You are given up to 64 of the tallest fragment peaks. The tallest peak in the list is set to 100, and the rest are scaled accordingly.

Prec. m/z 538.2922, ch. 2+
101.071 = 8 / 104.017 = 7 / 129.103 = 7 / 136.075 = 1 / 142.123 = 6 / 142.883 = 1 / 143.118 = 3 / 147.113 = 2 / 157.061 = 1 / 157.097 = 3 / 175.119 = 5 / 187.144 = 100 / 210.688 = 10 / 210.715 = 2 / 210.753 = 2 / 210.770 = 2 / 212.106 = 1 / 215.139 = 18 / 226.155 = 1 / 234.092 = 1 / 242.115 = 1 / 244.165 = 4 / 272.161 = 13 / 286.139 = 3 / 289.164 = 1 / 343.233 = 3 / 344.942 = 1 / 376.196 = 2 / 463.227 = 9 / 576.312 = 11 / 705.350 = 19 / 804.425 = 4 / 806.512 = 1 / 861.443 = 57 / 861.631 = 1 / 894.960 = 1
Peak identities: 175.119: y1 +R | 289.164: y3 +GG | 376.196: y4 +S | 463.227: y5 +S | 576.312: y6 +L | 705.350: y7 +E | 804.425: y8 +V | 861.443: y9 +G | 215.139: b2 +TI | 272.161: b3 +G | 187.144: a2 | 244.165: a3 | 129.103: int GV-CO | 157.097: int GV | 286.139: int GVE
Best candidate: TIGVELSSGGR [very high, 99%]
Monoisotopic mass: 1074.5669 Da
Error: +2.7 ppm
Intensity explained: 82%
Bond coverage: 8 of 10
Precursor neutral mass: 1074.570 Da

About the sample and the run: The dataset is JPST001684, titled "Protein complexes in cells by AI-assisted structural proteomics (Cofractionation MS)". Origin (species): Bacillus subtilis subsp. subtilis str. 168. Peptides were generated by digestion with trypsin. Run on Q Exactive.